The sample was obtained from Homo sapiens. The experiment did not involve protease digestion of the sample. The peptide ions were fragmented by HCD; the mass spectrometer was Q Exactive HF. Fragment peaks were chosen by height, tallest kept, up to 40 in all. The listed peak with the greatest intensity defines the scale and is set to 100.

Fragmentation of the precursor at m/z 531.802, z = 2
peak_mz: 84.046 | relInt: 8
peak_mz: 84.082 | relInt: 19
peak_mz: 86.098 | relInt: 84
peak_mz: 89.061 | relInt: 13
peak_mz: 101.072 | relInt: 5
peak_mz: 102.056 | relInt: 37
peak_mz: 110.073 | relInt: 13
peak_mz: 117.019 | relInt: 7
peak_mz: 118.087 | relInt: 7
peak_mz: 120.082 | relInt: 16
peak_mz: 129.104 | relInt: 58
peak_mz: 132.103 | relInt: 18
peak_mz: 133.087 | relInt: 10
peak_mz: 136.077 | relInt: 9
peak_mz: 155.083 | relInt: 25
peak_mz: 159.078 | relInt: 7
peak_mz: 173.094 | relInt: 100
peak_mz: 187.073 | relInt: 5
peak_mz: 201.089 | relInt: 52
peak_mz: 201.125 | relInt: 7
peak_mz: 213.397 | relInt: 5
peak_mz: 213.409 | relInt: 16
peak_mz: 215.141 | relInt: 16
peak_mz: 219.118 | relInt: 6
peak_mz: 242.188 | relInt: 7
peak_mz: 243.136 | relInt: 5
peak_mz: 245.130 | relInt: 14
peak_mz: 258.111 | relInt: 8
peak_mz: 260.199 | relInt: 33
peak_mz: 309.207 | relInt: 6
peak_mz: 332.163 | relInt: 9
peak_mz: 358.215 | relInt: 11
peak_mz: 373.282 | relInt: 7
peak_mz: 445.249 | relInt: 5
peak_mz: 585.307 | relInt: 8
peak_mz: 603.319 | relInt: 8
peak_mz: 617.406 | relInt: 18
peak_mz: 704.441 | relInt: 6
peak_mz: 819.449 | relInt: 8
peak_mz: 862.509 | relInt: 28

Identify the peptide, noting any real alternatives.
AEGTSPFIKL (confidence 99%)

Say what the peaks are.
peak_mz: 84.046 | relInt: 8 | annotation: imm(E-H2O)
peak_mz: 84.082 | relInt: 19 | annotation: imm(K-NH3)
peak_mz: 86.098 | relInt: 84 | annotation: imm(L/I)
peak_mz: 89.061 | relInt: 13 | annotation: ?
peak_mz: 101.072 | relInt: 5 | annotation: ?
peak_mz: 102.056 | relInt: 37 | annotation: imm(E)
peak_mz: 110.073 | relInt: 13 | annotation: ?
peak_mz: 117.019 | relInt: 7 | annotation: ?
peak_mz: 118.087 | relInt: 7 | annotation: ?
peak_mz: 120.082 | relInt: 16 | annotation: imm(F)
peak_mz: 129.104 | relInt: 58 | annotation: ?
peak_mz: 132.103 | relInt: 18 | annotation: y1
peak_mz: 133.087 | relInt: 10 | annotation: ?
peak_mz: 136.077 | relInt: 9 | annotation: ?
peak_mz: 155.083 | relInt: 25 | annotation: ?
peak_mz: 159.078 | relInt: 7 | annotation: internal GT
peak_mz: 173.094 | relInt: 100 | annotation: a2
peak_mz: 187.073 | relInt: 5 | annotation: internal EG
peak_mz: 201.089 | relInt: 52 | annotation: b2
peak_mz: 201.125 | relInt: 7 | annotation: ?
peak_mz: 213.397 | relInt: 5 | annotation: ?
peak_mz: 213.409 | relInt: 16 | annotation: ?
peak_mz: 215.141 | relInt: 16 | annotation: ?
peak_mz: 219.118 | relInt: 6 | annotation: ?
peak_mz: 242.188 | relInt: 7 | annotation: y2-H2O
peak_mz: 243.136 | relInt: 5 | annotation: ?
peak_mz: 245.130 | relInt: 14 | annotation: internal PF
peak_mz: 258.111 | relInt: 8 | annotation: b3
peak_mz: 260.199 | relInt: 33 | annotation: y2
peak_mz: 309.207 | relInt: 6 | annotation: y5^2
peak_mz: 332.163 | relInt: 9 | annotation: internal SPF
peak_mz: 358.215 | relInt: 11 | annotation: internal PFI
peak_mz: 373.282 | relInt: 7 | annotation: y3
peak_mz: 445.249 | relInt: 5 | annotation: internal SPFI
peak_mz: 585.307 | relInt: 8 | annotation: ?
peak_mz: 603.319 | relInt: 8 | annotation: ?
peak_mz: 617.406 | relInt: 18 | annotation: y5
peak_mz: 704.441 | relInt: 6 | annotation: y6
peak_mz: 819.449 | relInt: 8 | annotation: ?
peak_mz: 862.509 | relInt: 28 | annotation: y8

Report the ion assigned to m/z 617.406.
That's y5 at m/z 617.406, in other words the last 5 residues (PFIKL), charge 1+.

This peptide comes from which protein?
Non-receptor tyrosine-protein kinase TYK2 (TYK2, P29597), residues 748 to 757.

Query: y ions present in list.
y1, y2, y3, y5, y6 and y8.

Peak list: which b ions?
b2 and b3.